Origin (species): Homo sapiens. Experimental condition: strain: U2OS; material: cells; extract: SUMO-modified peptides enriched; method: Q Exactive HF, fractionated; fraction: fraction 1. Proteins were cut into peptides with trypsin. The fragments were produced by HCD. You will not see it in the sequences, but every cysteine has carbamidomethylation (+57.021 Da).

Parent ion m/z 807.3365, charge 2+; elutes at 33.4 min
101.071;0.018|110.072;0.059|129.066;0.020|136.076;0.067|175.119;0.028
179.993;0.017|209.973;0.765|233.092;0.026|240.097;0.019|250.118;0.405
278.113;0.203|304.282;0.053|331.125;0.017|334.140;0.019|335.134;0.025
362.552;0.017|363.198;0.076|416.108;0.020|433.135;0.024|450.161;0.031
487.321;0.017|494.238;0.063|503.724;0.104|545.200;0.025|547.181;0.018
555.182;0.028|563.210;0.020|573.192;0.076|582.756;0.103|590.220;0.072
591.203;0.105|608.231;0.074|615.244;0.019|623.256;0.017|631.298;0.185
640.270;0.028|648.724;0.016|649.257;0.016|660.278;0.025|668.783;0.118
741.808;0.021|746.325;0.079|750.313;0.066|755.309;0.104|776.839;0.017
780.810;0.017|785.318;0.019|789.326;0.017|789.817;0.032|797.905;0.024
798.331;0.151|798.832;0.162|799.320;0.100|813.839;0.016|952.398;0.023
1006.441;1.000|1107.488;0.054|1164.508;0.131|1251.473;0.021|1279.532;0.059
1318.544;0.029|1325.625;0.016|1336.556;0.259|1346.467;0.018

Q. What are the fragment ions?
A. 175.12 (y1 +R), 363.20 (y3 +TS), 494.24 (y4 +M), 631.30 (y5 +H), 746.33 (y6 +D), 1006.44 (y8 +PY), 503.72 (y8^2+), 1107.49 (y9 +T), 1164.51 (y10 +G), 582.76 (y10^2+), 1279.53 (y11 +D), 640.27 (y11^2+), 1336.56 (y12 +G), 668.78 (y12^2+), 750.31 (y13^2+ +Y), 278.11 (b2 +NY), 335.13 (b3 +G), 450.16 (b4 +D), 608.23 (b6 +GT), 1251.47 (b11), 1318.54 (y12-18), 433.14 (b4-17), 590.22 (b6-18), 591.20 (b6-17), 250.12 (a2), 798.33 (prec-18^2+), 331.13 (int GDGT), 110.07 (Imm-H), 136.08 (Imm-Y), 798.83 (prec-18^2+ iso1)

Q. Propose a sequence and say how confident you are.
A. NYGDGTPYDHMTSR
ID confidence: 0.99
Other possibilities: none close

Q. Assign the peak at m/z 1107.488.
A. You are looking at y9 at m/z 1107.488, which corresponds to the last 9 residues (TPYDHMTSR), charge 1+.

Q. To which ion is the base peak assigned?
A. m/z 1006.441 represents y8, namely the last 8 residues (PYDHMTSR), charge 1+.

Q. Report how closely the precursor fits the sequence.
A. Against the calculated m/z of 807.3361, the error is +0.5 ppm.